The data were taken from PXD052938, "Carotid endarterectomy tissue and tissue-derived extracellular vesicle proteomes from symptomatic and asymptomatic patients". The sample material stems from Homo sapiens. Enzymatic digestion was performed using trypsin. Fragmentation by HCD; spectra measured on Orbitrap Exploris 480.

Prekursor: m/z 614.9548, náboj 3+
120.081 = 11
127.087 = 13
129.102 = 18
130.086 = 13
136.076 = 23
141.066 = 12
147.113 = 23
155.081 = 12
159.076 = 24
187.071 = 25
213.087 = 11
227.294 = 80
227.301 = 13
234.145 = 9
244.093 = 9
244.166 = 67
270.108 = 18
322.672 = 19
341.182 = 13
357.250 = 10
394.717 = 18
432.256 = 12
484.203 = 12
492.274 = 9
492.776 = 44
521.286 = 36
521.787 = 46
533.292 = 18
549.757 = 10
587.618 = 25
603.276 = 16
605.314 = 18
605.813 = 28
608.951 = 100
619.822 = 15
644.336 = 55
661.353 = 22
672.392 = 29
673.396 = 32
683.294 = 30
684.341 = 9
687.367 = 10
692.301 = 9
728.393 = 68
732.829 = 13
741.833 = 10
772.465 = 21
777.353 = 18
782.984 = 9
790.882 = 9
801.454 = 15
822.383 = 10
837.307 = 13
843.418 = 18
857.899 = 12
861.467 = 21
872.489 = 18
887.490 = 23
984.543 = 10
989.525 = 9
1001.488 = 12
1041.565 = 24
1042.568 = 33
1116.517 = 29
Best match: QAEM[+15.9949]EGAVQSIQGELSK, carrying a sodium ion in place of a proton (+21.982 Da) at an undetermined site
Assignment confidence: 75%
Measured neutral mass: 1841.843 Da
Matched peaks: 129.102 [y1-H2O], 130.086 [y1-NH3], 147.113 [y1], 234.145 [y2], 533.292 [y5], 608.951 [precursor-H2O^3], 661.353 [y6], 684.341 [y13^2], 822.383 [y15^2], 837.307 [b8-NH3], 857.899 [y16^2], 861.467 [y8], 989.525 [y9]